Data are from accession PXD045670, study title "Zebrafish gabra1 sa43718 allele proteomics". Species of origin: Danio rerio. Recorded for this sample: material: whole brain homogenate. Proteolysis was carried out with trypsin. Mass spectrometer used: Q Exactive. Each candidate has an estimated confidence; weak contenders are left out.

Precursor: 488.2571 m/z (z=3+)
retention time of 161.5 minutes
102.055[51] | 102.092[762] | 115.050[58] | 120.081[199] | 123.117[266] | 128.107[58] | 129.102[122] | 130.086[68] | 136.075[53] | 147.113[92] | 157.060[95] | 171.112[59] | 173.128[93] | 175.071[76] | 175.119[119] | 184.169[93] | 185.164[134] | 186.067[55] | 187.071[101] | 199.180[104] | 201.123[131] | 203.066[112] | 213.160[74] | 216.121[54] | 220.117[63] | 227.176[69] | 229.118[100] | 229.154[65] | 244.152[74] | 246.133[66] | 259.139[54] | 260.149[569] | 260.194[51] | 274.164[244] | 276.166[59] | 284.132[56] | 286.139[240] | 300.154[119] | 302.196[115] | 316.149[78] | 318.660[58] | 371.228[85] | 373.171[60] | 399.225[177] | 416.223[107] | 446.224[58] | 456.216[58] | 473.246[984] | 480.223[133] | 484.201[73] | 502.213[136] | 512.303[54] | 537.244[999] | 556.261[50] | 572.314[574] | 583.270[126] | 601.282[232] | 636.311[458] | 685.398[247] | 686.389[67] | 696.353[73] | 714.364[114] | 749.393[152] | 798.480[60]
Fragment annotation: 102.06 Imm-E; 175.07 a2; 175.12 y1; 203.07 b2; 259.14 y2-NH3; 276.17 y2; 286.14 DIG internal; 300.15 IGE internal; 316.15 b3; 318.66 y6 2+; 373.17 b4; 399.23 IGEV internal; 416.22 y4-CH4SO; 473.25 y5-CH4SO; 480.22 y4; 484.20 b5-H2O; 502.21 b5; 537.24 y5; 572.31 y6-CH4SO; 583.27 b6-H2O; 601.28 b6; 636.31 y6; 685.40 y7-CH4SO; 696.35 b7-H2O; 714.36 b7; 749.39 y7; 798.48 y8-CH4SO
Top candidate: SDIGEVLLVGGM(ox)TR, 99%
PTMs: oxidation on M12 | Calculated monoisotopic mass: 1461.7497 Da | Share of listed intensity explained: 56% | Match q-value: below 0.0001 | Protein match: Stress-70 protein, mitochondrial (hspa9, Q5XJ12) | Species: Danio rerio | Stretches of unproven order: S1-D2, G11-M12